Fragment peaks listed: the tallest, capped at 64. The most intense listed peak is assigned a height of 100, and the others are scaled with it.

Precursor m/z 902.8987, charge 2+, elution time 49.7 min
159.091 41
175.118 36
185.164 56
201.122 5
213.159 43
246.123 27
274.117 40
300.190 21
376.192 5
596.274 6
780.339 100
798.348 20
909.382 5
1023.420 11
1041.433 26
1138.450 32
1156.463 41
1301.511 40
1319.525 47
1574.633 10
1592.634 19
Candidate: VLSWYDNEW[Oxidation]GYSNR
Confidence in the match: 90%
Modifications: oxidation on W9
Formula: C82H109N21O26
Bond coverage: 9 of 13
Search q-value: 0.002
Observed mass: 1803.783 Da
Order not fixed by the main ion series: V1-L2, N7-E8, G10-Y11, S12-N13
Assignments: 175.118 is y1, 376.192 is y3, 596.274 is y5, 798.348 is y6, 1041.433 is y8, 1156.463 is y9, 1319.525 is y10, 1592.634 is y12, 213.159 is b2, 300.190 is b3, 780.339 is y6-H2O, 909.382 is y7-H2O, 1023.420 is y8-H2O, 1138.450 is y9-H2O, 1301.511 is y10-H2O, 1574.633 is y12-H2O, 185.164 is a2, 201.122 is int. LS, 246.123 is int. SW-CO, 274.117 is int. SW, 159.091 is immonium W

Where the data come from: Digestion was done with trypsin. What were the spectra measured on? Q Exactive.